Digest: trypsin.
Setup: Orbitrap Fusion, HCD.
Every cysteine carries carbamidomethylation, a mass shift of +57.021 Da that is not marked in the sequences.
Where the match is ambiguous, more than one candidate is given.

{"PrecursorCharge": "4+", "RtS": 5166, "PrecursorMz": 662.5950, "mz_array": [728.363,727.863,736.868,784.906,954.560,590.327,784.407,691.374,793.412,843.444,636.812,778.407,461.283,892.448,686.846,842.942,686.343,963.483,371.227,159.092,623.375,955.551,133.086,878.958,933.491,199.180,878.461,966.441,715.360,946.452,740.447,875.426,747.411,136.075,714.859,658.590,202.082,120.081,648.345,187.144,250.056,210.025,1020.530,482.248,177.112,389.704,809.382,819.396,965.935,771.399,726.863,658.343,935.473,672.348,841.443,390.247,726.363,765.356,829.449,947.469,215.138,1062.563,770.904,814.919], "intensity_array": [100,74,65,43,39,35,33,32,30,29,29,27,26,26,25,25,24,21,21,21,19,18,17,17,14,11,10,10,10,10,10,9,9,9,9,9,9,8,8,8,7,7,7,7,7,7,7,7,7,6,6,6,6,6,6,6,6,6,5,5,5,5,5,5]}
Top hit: VRYTQVWSHDVTIVANSTEASRK
Conf.: 0.99
Precursor mass error: -0.2 ppm
Explained intensity: 76%
Observed mass: 2646.351 Da
Annotation: 728.363 [b12-NH3^2]; 727.863 [b12-H2O^2]; 736.868 [b12^2]; 784.906 [b13-NH3^2]; 590.327 [y5]; 784.407 [b13-H2O^2]; 691.374 [y6]; 793.412 [b13^2]; 843.444 [b14^2+i]; 636.812 [b10^2]; 778.407 [y7]; 461.283 [y4]; 892.448 [y8]; 686.846 [b11^2+i]; 842.942 [b14^2]; 686.343 [b11^2]; 963.483 [y9]; 159.092 [immonium W]; 878.958 [b15^2+i]; 933.491 [b7]; 878.461 [b15^2]; 946.452 [y9-NH3]; 875.426 [y8-NH3]; 747.411 [b6]; 136.075 [immonium Y]; 658.590 [prec-NH3^4+i]; 202.082 [int. NS]; 120.081 [b2-NH3^2]; 648.345 [b5]; 187.144 [int. TI-CO]; 1020.530 [b8]; 482.248 [y9^2]; 389.704 [y7^2]; 658.343 [prec-NH3^4]; 935.473 [b16^2]; 390.247 [y3]; 215.138 [int. TI]; 1062.563 [y10]